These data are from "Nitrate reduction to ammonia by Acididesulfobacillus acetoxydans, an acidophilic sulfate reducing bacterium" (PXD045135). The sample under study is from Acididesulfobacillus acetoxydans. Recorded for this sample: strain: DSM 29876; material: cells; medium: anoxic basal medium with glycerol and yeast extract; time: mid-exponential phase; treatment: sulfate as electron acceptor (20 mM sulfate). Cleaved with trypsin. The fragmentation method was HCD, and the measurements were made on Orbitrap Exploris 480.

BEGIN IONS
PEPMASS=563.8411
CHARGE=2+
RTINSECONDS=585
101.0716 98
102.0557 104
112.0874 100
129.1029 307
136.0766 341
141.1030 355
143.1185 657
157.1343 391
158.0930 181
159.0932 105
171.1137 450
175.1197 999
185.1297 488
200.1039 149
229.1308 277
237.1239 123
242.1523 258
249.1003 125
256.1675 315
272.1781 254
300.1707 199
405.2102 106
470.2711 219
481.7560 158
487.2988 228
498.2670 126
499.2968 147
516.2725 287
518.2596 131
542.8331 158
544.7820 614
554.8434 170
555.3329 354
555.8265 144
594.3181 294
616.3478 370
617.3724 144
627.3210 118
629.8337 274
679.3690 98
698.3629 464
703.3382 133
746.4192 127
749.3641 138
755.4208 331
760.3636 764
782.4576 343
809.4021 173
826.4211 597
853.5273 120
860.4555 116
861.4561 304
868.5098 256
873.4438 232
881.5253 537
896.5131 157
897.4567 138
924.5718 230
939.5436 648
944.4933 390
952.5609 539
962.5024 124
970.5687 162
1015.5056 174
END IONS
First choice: AVALREAAVAR
Chance of being right: 0.99
Modified residues: none
Precursor mass error: +5.1 ppm
Bond coverage: 7 of 10
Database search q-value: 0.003
Order not fixed by the main ion series: A1-V2, L4-R5
Peaks accounted for:
102.0557  immonium E
112.0874  immonium R-17
143.1185  a2
157.1343  internal AL-28
158.0930  y1-17
171.1137  b2
175.1197  y1
185.1297  internal AL
229.1308  y2-17
242.1523  b3
470.2711  y5-17
487.2988  y5
554.8434  p-18^2
555.3329  p-17^2
616.3478  y6
755.4208  y7-17
782.4576  b8
853.5273  a9
868.5098  y8-17
881.5253  b9
924.5718  a10
939.5436  y9-17
952.5609  b10